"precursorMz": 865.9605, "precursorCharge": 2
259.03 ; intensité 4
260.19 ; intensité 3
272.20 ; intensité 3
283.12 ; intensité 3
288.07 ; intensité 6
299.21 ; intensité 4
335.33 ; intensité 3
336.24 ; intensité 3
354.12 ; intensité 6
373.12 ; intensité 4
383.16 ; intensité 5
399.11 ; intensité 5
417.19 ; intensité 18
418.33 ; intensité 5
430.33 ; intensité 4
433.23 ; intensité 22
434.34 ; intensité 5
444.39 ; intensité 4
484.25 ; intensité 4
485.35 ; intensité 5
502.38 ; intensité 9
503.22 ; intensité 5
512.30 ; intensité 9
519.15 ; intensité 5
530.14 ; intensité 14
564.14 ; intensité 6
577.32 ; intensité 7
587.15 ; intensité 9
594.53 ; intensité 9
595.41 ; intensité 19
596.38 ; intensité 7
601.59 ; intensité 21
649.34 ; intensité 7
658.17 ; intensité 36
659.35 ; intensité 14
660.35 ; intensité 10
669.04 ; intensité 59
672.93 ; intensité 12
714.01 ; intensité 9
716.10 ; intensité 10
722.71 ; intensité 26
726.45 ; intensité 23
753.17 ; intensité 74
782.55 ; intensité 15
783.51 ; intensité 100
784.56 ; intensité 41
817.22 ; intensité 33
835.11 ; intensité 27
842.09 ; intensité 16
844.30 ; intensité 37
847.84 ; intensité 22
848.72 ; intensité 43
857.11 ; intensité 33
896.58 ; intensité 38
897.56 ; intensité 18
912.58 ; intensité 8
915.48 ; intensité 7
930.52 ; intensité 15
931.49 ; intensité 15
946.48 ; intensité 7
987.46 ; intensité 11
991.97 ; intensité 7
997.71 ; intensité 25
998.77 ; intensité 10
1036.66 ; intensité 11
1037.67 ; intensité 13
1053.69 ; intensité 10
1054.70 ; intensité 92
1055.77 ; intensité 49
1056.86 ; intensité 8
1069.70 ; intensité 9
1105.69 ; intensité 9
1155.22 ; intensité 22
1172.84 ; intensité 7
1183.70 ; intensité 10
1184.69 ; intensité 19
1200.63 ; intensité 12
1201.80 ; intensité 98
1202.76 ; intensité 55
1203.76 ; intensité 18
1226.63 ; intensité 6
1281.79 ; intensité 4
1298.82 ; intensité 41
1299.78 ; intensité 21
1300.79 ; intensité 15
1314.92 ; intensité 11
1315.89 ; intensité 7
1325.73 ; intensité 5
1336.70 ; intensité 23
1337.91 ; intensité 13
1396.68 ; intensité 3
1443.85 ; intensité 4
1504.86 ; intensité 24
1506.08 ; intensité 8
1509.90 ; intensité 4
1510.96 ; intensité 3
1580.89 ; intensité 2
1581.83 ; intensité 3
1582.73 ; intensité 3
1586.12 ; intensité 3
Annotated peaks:
| m/z | ion |
|---|---|
| 288.07 | b3 |
| 399.11 | b4-H2O |
| 417.19 | b4 |
| 418.33 | b4 isotope |
| 433.23 | y4 |
| 434.34 | y4 isotope |
| 502.38 | a5 |
| 512.30 | b5-H2O |
| 530.14 | b5 |
| 577.32 | y5-H2O |
| 595.41 | y5 |
| 596.38 | y5 isotope |
| 601.59 | y11^2+ |
| 649.34 | a6 |
| 658.17 | y12^2+ |
| 722.71 | y13^2+ |
| 726.45 | y6 |
| 783.51 | y7 |
| 784.56 | y7 isotope |
| 857.11 | precursor-H2O^2+ |
| 896.58 | y8 |
| 897.56 | y8 isotope |
| 930.52 | b9-H2O |
| 987.46 | b10-H2O |
| 997.71 | y9 |
| 998.77 | y9 isotope |
| 1036.66 | y10-H2O |
| 1037.67 | y10-NH3 |
| 1054.70 | y10 |
| 1055.77 | y10 isotope |
| 1183.70 | y11-H2O |
| 1184.69 | y11-NH3 |
| 1201.80 | y11 |
| 1202.76 | y11 isotope |
| 1281.79 | b12-NH3 |
| 1298.82 | b12 |
| 1299.78 | b12 isotope |
| 1314.92 | y12 |
| 1315.89 | y12 isotope |
| 1443.85 | y13 |
| 1509.90 | b14 |
| 1510.96 | b14 isotope |
| 1580.89 | b15 |
| 1581.83 | b15 isotope |
Hits: {"TGEEIFGTIGMR[Label:13C(6)]PNAK[Label:2H(4)]": "99%"}
Explained intensity: 58%
Backbone bonds with an ion: 12 of 15
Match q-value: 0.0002
Protein's organism: Homo sapiens

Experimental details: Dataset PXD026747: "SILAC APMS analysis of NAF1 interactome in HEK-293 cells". Material from Homo sapiens was analysed. Digestion was done with trypsin. Instrument of acquisition: LTQ Orbitrap Elite. Fragment masses are of low resolution, good to about 0.5 m/z.